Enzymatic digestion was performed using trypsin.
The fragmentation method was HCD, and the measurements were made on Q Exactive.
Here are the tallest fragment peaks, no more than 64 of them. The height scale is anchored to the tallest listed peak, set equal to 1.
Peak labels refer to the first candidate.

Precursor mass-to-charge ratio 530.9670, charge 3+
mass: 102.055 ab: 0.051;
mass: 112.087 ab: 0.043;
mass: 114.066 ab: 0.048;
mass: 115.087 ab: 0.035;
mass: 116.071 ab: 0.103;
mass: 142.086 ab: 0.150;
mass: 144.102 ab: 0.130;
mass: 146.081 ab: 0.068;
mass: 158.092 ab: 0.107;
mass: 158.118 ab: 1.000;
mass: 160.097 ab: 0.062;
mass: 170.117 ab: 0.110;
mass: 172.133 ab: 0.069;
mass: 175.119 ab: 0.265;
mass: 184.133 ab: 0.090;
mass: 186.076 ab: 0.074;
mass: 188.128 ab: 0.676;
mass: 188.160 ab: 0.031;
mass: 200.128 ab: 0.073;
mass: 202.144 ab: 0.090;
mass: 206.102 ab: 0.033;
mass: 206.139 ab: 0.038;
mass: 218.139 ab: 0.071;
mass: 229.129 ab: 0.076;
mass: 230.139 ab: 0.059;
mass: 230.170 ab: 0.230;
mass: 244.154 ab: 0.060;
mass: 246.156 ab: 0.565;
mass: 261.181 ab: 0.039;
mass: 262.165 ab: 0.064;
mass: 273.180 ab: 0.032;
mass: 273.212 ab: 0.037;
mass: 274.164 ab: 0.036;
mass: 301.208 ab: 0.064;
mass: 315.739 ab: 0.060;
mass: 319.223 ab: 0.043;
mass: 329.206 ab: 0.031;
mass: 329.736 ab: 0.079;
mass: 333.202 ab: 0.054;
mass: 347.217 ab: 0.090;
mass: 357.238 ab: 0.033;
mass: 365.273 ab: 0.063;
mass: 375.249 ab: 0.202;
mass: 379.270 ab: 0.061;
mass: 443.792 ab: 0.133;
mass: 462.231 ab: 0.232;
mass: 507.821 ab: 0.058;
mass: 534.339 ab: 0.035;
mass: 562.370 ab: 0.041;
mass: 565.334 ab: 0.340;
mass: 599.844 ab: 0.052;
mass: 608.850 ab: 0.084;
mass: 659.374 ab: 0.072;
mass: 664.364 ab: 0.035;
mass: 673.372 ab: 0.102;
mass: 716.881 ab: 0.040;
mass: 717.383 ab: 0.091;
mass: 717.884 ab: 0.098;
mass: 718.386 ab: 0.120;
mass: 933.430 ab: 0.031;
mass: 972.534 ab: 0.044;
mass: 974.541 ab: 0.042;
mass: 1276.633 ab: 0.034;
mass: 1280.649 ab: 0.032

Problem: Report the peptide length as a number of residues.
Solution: 10 residues.

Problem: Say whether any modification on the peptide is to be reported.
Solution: Yes, this peptide has a TMT 6/10/11-plex tag on the N-terminus and a TMT 6/10/11-plex tag on K2.

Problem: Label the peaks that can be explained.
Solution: 102.055 (Imm-E); 112.087 (Imm-R-NH3); 158.092 (y1-NH3); 175.119 (y1); 229.129 (y2-NH3); 230.170 (whole tag); 246.156 (y2); 273.212 (a1); 301.208 (b1); 329.736 (b2++); 379.270 (b3++); 443.792 (b4++); 462.231 (y4); 507.821 (b5++); 565.334 (b6++); 599.844 (b7-H2O++); 608.850 (b7++); 664.364 (b8-H2O++); 673.372 (b8++); 933.430 (y8)

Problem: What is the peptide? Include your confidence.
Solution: (+229.16)-AK(+229.16)VEQDSEAR, probability 0.99

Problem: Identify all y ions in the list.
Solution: y1, y2, y4 and y8.

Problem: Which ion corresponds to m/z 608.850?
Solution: The peak at m/z 608.850 belongs to b7++, i.e. the first 7 residues (AKVEQDS), charge 2+.